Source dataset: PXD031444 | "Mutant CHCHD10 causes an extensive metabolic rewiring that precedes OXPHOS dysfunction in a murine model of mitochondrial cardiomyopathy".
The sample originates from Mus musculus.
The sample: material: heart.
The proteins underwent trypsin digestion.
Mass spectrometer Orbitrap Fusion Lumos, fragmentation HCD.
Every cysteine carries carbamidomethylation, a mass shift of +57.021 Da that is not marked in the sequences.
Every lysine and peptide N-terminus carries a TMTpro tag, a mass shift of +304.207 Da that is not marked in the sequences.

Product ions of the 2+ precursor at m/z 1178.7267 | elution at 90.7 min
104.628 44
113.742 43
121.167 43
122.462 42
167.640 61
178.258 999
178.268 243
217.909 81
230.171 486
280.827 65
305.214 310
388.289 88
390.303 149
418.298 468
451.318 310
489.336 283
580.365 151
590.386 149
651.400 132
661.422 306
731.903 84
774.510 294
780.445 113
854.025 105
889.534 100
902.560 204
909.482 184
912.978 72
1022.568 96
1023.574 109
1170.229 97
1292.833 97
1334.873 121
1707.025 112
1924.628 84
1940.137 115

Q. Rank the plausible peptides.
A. LATALQKLEEAEK [90%]

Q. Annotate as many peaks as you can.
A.
305.214 → intact tag
390.303 → a1
418.298 → b1
451.318 → y1
489.336 → b2
580.365 → y2
590.386 → b3
651.400 → y3
661.422 → b4
774.510 → b5
780.445 → y4
902.560 → b6
909.482 → y5
1022.568 → y6
1023.574 → y6 isotope
1334.873 → b7

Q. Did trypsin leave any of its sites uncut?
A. Cleavage was missed after K7, for a total of 1.

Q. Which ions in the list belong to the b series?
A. b1, b2, b3, b4, b5, b6 and b7.

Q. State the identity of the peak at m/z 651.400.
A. m/z 651.400 is labelled y3, which refers to the last 3 residues (AEK), charge 1+.

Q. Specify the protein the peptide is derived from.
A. Tropomyosin beta chain (Tpm2, P58774), residues 106 to 118 (not unique: other genes encoding it, 3).